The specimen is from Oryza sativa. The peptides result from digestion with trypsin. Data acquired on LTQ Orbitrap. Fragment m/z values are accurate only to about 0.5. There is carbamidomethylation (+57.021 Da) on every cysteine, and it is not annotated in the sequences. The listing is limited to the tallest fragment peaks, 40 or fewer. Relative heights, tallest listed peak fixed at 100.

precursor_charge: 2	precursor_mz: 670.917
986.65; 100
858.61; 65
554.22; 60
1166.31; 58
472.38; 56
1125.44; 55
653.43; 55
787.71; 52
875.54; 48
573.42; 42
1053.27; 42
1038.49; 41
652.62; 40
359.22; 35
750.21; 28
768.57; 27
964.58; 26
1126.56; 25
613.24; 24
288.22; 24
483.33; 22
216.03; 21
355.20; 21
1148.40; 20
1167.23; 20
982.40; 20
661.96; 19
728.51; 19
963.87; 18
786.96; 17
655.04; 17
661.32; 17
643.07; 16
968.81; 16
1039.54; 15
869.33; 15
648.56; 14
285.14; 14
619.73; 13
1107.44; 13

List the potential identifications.
IAAVQALTTIAIR
How sure: secure

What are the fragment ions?
288.22	y2
359.22	y3
472.38	y4
573.42	y5
787.71	y7
858.61	y8
986.65	y9
355.20	b4
483.33	b5
554.22	b6
768.57	b8
869.33	b9
982.40	b10
964.58	b10-H2O
661.96	parent-H2O++

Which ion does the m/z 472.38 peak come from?
That's y4 at m/z 472.38, in other words the last 4 residues (IAIR), charge 1+.